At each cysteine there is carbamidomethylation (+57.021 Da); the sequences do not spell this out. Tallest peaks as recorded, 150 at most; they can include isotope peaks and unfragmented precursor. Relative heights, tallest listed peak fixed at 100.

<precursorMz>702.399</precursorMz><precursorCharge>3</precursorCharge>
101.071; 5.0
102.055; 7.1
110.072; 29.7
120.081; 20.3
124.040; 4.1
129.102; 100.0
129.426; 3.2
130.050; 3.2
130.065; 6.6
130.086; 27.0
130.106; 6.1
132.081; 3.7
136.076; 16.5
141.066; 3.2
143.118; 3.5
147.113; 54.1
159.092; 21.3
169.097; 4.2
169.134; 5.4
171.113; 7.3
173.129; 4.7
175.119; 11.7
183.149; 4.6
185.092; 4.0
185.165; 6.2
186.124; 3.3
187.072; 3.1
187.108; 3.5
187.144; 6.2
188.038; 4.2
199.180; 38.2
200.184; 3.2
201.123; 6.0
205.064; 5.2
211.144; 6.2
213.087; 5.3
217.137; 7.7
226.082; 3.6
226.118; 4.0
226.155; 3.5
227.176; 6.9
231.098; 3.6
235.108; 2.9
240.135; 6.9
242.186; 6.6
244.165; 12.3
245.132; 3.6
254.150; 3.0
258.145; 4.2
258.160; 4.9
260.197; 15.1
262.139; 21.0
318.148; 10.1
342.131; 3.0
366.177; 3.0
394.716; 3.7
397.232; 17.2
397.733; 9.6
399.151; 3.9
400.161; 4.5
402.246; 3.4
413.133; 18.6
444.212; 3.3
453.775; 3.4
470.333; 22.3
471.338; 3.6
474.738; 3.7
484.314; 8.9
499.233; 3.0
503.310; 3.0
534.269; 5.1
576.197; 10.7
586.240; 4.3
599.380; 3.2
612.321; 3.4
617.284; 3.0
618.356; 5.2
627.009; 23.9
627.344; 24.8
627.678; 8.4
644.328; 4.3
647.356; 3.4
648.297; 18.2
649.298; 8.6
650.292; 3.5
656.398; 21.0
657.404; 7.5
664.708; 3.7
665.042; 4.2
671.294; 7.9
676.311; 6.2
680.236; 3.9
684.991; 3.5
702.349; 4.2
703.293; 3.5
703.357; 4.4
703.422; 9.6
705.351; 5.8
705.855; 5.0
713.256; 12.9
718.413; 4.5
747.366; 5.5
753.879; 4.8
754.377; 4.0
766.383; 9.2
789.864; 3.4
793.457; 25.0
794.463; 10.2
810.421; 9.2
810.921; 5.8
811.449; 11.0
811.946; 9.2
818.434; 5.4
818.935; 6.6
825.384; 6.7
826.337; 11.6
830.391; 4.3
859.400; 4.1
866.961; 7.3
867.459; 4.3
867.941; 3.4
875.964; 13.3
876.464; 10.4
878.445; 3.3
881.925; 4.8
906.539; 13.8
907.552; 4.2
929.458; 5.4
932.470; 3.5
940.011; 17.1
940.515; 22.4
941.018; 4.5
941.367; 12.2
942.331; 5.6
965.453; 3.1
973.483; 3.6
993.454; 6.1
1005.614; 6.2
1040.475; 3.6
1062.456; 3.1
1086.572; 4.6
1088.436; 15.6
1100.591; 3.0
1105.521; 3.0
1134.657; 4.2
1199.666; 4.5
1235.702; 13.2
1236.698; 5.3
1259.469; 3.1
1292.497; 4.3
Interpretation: LIKEGETVTEVIHGEPIIK
Chance of being right: 99%
Close rivals: n/a
Mods: none; Calculated monoisotopic mass: 2104.1780 Da; Backbone bonds with an ion: 16 of 18; Observed mass: 2104.175 Da; Stretches of unproven order: G5-E6, T7-V8
Annotation:
  147.113 y1
  260.197 y2
  187.144 y3++
  470.333 y4
  599.380 y5
  656.398 y6
  793.457 y7
  397.232 y7++
  906.539 y8
  453.775 y8++
  1005.614 y9
  503.310 y9++
  1134.657 y10
  1235.702 y11
  618.356 y11++
  718.413 y13++
  811.449 y15++
  875.964 y16++
  940.011 y17++
  627.009 y17+++
  664.708 y18+++
  227.176 b2
  484.314 b4
  1100.591 b10
  818.434 b15++
  866.961 b16++
  129.102 y1-H2O
  130.086 y1-NH3
  242.186 y2-H2O
  169.134 b3-H2O++
  199.180 a2
  444.212 internal KEGE
  102.055 imm E
  110.072 imm H
  200.184 a2 13C
  397.733 y7++ 13C
  471.338 y4 13C
  627.344 y17+++ 13C
  627.678 y17+++ 13C2
  657.404 y6 13C
  665.042 y18+++ 13C
  794.463 y7 13C
  811.946 y15++ 13C
  818.935 b15++ 13C
  867.459 b16++ 13C
  876.464 y16++ 13C
  940.515 y17++ 13C
  941.018 y17++ 13C2
  1236.698 y11 13C

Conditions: Digest: trypsin. Instrument | Q Exactive HF-X.